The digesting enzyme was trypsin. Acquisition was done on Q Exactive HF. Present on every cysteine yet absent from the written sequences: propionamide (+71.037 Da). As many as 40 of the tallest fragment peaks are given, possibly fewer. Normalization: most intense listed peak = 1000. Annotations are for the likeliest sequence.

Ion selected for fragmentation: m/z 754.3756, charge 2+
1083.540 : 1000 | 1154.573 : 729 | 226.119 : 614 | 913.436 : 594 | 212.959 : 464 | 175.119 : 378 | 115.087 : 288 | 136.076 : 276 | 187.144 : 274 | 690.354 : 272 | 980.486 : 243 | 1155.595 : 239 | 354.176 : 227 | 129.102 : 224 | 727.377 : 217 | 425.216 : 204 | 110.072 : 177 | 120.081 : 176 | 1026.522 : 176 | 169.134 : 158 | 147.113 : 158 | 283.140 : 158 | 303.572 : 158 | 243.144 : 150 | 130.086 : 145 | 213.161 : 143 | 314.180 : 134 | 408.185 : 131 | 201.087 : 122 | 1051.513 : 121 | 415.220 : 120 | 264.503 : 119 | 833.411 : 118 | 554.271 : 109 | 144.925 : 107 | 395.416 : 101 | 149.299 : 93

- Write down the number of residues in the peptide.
  14 residues in total.

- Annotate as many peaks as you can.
  y1 (175.119); y5 (727.377); y7 (913.436); y8 (1026.522); y9 (1083.540); y10 (1154.573); y12²⁺ (690.354); b3 (226.119); b4 (354.176); b5 (425.216); b5-NH3 (408.185); int GPQ (283.140); F immonium (120.081); Y immonium (136.076)

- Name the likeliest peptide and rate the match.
  AGPQAGLGEYLFER
Estimated confidence: high, 99%
Lower-ranked matches: none

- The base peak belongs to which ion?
  That peak, m/z 1083.540, is y9: the last 9 residues (GLGEYLFER), charge 1+.

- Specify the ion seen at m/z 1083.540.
  At m/z 1083.540 the ion is y9, which denotes the last 9 residues (GLGEYLFER), charge 1+.